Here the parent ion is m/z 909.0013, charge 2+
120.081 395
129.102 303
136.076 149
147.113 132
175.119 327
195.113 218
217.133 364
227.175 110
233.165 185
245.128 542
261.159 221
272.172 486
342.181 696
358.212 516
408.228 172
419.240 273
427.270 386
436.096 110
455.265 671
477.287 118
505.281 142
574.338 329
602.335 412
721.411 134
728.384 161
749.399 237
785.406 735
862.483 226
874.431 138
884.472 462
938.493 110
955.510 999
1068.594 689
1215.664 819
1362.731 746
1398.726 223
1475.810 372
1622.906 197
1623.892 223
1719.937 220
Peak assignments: 120.08 is imm F | 136.08 is imm Y | 175.12 is y(1) | 195.11 is b(2) | 217.13 is PF-CO internal | 233.17 is FL-CO internal | 245.13 is PF internal | 261.16 is FL internal | 272.17 is y(2) | 342.18 is b(3) | 358.21 is PFL internal | 408.23 is FLF internal | 427.27 is a(4) | 455.27 is b(4) | 505.28 is PFLF internal | 574.34 is a(5) | 602.34 is b(5) | 721.41 is a(6) | 728.38 is y(6) | 749.40 is b(6) | 785.41 is y(7) | 862.48 is b(7) | 884.47 is y(8) | 955.51 is y(9) | 1068.59 is y(10) | 1215.66 is y(11) | 1362.73 is y(12) | 1475.81 is y(13) | 1719.94 is y(15)
Rank 1: PPFLFFLAVGGVYHPR (99%)
Modified residues: none | Theoretical neutral mass: 1815.9824 Da | Precursor mass error: +3.1 ppm | Share of listed intensity explained: 86% | Bonds covered: 12 of 15 | From protein: Glutathione S-transferase 3, mitochondrial (MGST3, O14880) | Location: 69-84 | Species: Homo sapiens | Observed mass: 1815.988 Da | Order taken from the database: G11-H14

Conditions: Sampled organism(s): Homo sapiens. The method of fragmentation was HCD.